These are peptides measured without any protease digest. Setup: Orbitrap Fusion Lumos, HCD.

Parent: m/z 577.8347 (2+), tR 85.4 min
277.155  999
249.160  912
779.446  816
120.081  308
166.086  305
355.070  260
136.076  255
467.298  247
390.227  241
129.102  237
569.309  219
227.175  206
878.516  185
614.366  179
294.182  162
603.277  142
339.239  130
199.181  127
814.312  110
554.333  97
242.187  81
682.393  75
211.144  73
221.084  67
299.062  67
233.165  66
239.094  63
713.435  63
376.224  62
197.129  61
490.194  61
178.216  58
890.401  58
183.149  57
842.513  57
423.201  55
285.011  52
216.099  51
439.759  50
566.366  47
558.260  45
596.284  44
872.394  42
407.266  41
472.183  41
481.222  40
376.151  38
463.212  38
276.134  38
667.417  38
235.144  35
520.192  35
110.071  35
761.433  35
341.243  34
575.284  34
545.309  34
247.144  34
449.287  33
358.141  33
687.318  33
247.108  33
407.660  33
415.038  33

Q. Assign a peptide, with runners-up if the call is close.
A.
1. IYVPIKQFF (0.99)

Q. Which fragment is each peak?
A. Imm-F at 120.08; Imm-Y at 136.08; y1 at 166.09; PI-CO internal at 183.15; VP internal at 197.13; PI internal at 211.14; IK internal at 242.19; a2 at 249.16; QF internal at 276.13; b2 at 277.16; PIK internal at 339.24; b3 at 376.22; y6++ at 390.23; y3-H2O at 423.20; y7++ at 439.76; PIKQ internal at 467.30; y4 at 569.31; PIKQF internal at 614.37; y5 at 682.39; y6 at 779.45; b7 at 842.51; y7 at 878.52

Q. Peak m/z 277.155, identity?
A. The peak at m/z 277.155 belongs to b2, i.e. the first 2 residues (IY), charge 1+.

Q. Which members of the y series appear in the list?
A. y1, y4, y5, y6 and y7.

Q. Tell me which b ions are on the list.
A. b2, b3 and b7.